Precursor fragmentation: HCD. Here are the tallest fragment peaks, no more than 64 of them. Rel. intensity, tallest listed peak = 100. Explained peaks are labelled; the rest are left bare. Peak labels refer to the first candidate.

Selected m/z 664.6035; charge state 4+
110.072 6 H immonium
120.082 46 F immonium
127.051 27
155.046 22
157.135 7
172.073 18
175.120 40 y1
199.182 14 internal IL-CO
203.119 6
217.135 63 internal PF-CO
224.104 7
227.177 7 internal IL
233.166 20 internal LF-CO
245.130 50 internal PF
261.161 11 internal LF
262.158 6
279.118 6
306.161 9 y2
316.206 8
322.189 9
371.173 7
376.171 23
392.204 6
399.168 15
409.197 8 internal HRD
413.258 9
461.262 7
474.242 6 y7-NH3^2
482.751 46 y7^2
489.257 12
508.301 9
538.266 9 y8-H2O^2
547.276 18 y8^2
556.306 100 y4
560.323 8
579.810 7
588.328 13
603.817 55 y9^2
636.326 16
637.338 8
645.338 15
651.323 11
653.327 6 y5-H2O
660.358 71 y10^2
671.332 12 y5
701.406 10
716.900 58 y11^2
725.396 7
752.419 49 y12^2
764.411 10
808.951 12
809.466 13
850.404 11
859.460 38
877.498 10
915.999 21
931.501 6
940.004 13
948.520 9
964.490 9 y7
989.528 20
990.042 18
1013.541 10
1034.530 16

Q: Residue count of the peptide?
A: The peptide is 21 residues long.

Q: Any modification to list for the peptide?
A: Yes. On the peptide: oxidation on M4 and carbamidomethylation on C8.

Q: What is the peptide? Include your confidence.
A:
* NPFM(ox)LFLC(cam)LAILLEHRDHIMR: confident, 99%

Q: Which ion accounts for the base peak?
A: Peak m/z 556.306 -> y4: the last 4 residues (HIMR), charge 1+.

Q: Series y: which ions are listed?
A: y1, y2, y4, y5, y7, y8, y9, y10, y11 and y12.

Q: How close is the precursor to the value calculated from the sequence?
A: Theoretical m/z 664.5985; mass error +7.6 ppm.